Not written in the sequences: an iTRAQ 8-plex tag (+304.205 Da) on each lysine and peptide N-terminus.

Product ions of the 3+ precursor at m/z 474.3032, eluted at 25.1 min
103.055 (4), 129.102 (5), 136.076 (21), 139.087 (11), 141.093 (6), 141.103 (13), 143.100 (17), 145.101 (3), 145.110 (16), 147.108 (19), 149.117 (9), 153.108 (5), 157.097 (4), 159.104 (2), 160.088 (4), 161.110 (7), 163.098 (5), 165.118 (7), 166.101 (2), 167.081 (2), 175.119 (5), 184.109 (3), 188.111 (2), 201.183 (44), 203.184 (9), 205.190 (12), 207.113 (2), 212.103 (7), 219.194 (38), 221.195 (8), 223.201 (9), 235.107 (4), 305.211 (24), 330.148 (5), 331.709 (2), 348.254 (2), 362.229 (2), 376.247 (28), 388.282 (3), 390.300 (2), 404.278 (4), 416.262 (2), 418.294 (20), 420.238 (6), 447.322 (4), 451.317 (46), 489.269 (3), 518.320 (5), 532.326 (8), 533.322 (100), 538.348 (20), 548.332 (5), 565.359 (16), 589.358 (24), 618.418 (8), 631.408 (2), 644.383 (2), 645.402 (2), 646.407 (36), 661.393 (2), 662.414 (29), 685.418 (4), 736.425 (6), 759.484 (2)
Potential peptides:
1. IDIIPNK: 95%
Calculated mass: 1419.8911 Da
Error: -2.3 ppm
Backbone bonds with an ion: 6 of 6
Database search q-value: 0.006
Ion assignments:
* 305.21 = tag ion
* 331.71 = y3^2
* 390.30 = a1
* 418.29 = b1
* 451.32 = y1
* 533.32 = b2
* 548.33 = y2-17
* 565.36 = y2
* 646.41 = b3
* 662.41 = y3
* 759.48 = b4

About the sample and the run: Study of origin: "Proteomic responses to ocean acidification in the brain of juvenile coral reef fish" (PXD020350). The sample originates from Acanthochromis polyacanthus. Digestion of the proteins employed trypsin. The instrument was Q Exactive HF.